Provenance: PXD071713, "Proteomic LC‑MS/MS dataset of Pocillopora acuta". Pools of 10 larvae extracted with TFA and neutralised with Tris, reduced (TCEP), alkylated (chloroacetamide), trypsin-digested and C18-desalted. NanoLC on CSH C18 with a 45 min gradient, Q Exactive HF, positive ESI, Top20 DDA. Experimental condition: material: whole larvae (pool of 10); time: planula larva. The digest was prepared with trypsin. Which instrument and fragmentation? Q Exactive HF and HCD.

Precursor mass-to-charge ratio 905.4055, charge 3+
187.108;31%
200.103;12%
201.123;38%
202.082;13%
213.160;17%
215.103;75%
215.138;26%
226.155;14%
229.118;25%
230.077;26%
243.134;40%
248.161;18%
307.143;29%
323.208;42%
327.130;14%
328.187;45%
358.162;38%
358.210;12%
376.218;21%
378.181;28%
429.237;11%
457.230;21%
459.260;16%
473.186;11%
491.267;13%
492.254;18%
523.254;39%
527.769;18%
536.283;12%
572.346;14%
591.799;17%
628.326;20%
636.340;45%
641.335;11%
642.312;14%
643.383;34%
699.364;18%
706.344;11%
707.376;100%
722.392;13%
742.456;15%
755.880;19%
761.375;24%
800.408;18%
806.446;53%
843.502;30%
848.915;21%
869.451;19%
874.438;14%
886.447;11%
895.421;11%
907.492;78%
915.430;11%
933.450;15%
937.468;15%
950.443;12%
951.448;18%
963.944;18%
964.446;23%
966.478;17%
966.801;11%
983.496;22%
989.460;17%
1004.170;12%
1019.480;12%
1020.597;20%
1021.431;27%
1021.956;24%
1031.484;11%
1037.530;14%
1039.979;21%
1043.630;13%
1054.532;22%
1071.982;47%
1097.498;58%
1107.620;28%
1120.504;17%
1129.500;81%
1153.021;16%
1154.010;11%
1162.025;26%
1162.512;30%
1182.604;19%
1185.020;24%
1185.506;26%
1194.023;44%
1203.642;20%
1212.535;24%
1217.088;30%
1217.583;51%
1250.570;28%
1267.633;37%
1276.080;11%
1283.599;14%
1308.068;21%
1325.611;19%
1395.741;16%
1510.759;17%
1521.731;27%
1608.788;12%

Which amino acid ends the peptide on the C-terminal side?
Lysine, symbol K.

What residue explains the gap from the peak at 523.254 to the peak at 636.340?
The gap amounts to 113.086; the matching residue is leucine or isoleucine (L/I) at residue mass 113.084.

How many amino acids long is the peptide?
The peptide is 24 residues long.

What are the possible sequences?
VDLEDTDDDADDKC(+57.02)SLTVALM(+15.99)QTK, probability 99%

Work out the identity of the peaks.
{"a2": 187.11, "internal-SL": 201.12, "b2": 215.10, "internal-LT": 215.14, "internal-DL": 229.12, "internal-LE": 243.13, "y2": 248.16, "b3": 328.19, "internal-DLE": 358.16, "y3-H2O": 358.21, "y3": 376.22, "a4": 429.24, "b4": 457.23, "internal-DLED": 473.19, "y4": 523.25, "y5": 636.34, "y6-CH4SO": 643.38, "y6": 707.38, "y13^2": 755.88, "y7": 806.45, "y15^2": 848.92, "y8": 907.49, "y17^2": 963.94, "y17^2 13C": 964.45, "y19-CH4SO^2": 1039.98, "y19^2": 1071.98, "y20-CH4SO^2": 1097.50, "y10": 1107.62, "y20^2": 1129.50, "y21-H2O^2": 1185.02, "y21-NH3^2": 1185.51, "y21^2": 1194.02, "y11-CH4SO": 1203.64, "y22^2": 1250.57, "y11": 1267.63, "y23-CH4SO^2": 1276.08, "y23^2": 1308.07, "y12": 1395.74, "y13": 1510.76}

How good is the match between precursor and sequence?
The error is 0.0 ppm relative to the theoretical m/z of 905.4055.

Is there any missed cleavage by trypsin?
Missed cleavages: 1; C-terminal to K13.

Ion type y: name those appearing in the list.
y2, y3, y4, y5, y6, y7, y8, y10, y11, y12, y13, y15, y17, y19, y20, y21, y22 and y23.